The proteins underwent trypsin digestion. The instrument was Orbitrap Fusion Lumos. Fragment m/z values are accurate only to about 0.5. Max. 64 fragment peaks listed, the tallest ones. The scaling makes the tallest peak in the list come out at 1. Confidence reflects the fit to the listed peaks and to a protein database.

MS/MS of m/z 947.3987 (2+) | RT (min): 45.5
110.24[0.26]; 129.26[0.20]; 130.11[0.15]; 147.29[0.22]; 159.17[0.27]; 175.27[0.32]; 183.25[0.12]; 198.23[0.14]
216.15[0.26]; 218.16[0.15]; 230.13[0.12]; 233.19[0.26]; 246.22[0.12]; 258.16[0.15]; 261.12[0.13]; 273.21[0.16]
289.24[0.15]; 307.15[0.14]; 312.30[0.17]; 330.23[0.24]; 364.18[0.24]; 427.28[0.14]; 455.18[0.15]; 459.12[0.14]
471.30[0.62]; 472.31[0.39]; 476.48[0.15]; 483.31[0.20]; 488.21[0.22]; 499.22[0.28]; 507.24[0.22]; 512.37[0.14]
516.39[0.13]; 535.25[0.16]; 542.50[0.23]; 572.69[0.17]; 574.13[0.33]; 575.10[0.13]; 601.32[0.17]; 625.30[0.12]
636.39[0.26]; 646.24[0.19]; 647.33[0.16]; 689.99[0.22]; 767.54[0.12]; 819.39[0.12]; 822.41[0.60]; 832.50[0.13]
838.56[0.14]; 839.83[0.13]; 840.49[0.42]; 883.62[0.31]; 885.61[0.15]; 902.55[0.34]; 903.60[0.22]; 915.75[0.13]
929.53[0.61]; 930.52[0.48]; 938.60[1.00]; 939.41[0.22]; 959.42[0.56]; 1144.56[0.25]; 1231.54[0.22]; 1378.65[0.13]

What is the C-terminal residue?
Arginine [R].

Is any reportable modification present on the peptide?
No modifications to list.

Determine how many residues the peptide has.
Peptide length = 17 residues.

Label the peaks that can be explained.
175.27: y(1) | 507.24: y(5) | 636.39: y(6) | 822.41: y(8) | 959.42: y(9) | 1144.56: y(11) | 1231.54: y(12) | 1378.65: y(13) | 689.99: y(13)^2 | 839.83: y(15)^2 | 883.62: y(16)^2 | 216.15: b(2) | 330.23: b(3) | 516.39: b(4) | 289.24: y(2)-NH3 | 471.30: y(9)-H2O^2 | 198.23: b(2)-H2O | 499.22: b(4)-NH3 | 646.24: b(5)-NH3 | 488.21: a(4) | 938.60: prec-H2O^2 | 110.24: imm. H | 159.17: imm. W

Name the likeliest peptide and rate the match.
1. QSNWFSGQHGEEGGSMR (0.99)

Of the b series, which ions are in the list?
b2, b3 and b4.

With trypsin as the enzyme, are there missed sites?
Missed sites: 0.